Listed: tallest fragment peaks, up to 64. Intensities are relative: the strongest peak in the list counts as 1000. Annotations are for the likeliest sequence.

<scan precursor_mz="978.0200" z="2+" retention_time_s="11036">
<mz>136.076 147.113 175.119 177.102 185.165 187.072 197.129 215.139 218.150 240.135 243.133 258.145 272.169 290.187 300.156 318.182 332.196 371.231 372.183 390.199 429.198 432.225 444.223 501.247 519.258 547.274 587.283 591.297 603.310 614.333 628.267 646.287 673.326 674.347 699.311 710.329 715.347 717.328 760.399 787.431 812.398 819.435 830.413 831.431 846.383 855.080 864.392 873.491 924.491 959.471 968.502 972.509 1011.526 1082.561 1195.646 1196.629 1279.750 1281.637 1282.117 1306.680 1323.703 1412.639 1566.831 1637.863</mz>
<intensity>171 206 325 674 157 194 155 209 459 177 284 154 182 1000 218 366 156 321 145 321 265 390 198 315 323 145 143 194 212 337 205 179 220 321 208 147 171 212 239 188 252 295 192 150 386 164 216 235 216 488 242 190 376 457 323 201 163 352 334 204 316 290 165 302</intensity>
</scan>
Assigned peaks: y1 +K (147.11); y2 +A (218.15); y4 +GD (390.20); y6 +NV (603.31); y7 +A (674.35); y8 +L (787.43); y9 +H (924.49); y10 +S (1011.53); y11 +A (1082.56); y12 +L (1195.65); y13 +Q (1323.70); y16 +NSL (1637.86); y16++ (819.44); b2 +[Carbamidomethyl]-FI (318.18); b3 +N (432.23); b4 +S (519.26); b6 +LQ (760.40); b7 +L (873.49); y13-NH3 (1306.68); b4-H2O (501.25); b5-H2O (614.33); a1 (177.10); a2 (290.19); int(DA) (187.07)
Sequence: [Carbamidomethyl]-FINSLQLASHLANVGDAK 75%
Observed mass: 1954.025 Da

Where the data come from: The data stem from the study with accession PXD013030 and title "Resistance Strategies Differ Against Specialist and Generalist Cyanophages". Experimental condition: organism: Synechococcus; treatment: cyanophage infection. Protein cleavage by trypsin. Peptides were fragmented with HCD and the spectra were recorded on Q Exactive.